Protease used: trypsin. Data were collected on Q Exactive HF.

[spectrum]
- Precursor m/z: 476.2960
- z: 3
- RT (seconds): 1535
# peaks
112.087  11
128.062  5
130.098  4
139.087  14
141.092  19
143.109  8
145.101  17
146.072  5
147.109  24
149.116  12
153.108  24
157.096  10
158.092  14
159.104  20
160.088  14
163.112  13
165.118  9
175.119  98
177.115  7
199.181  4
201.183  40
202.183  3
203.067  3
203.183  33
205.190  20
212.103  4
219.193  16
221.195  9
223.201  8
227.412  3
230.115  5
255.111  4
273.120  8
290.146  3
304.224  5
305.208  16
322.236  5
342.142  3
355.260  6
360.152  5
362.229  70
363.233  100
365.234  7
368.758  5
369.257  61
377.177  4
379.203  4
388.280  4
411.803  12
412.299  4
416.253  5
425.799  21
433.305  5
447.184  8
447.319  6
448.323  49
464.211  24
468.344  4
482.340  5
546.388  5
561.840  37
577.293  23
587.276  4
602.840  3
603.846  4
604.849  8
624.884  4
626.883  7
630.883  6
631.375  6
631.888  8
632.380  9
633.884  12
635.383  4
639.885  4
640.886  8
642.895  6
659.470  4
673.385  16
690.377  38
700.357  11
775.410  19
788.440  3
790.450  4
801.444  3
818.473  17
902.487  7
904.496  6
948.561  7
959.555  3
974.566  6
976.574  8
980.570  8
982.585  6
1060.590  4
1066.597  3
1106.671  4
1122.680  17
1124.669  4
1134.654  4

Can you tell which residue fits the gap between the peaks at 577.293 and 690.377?
Observed 113.084, residue mass 113.084, matched to leucine or isoleucine (L/I).

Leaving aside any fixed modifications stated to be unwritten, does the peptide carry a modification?
Yes. The peptide carries the following: an iTRAQ 8-plex tag on the N-terminus and an iTRAQ 8-plex tag on K1.

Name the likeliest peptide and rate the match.
(itraq8)-K(itraq8)LLSSDR (very strong, 99%)

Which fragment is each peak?
R-NH3 immonium = 112.087, y1-NH3 = 158.092, y1 = 175.119, y2-NH3 = 273.120, y2 = 290.146, y3-NH3 = 360.152, b1^2+ = 369.257, y3 = 377.177, b2^2+ = 425.799, y4-NH3 = 447.184, y4 = 464.211, b3^2+ = 482.340, y5 = 577.293, b6^2+ = 626.883, y6 = 690.377

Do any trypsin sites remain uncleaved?
The missed-cleavage count is 1, with no cut after K1.

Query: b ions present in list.
b1, b2, b3 and b6.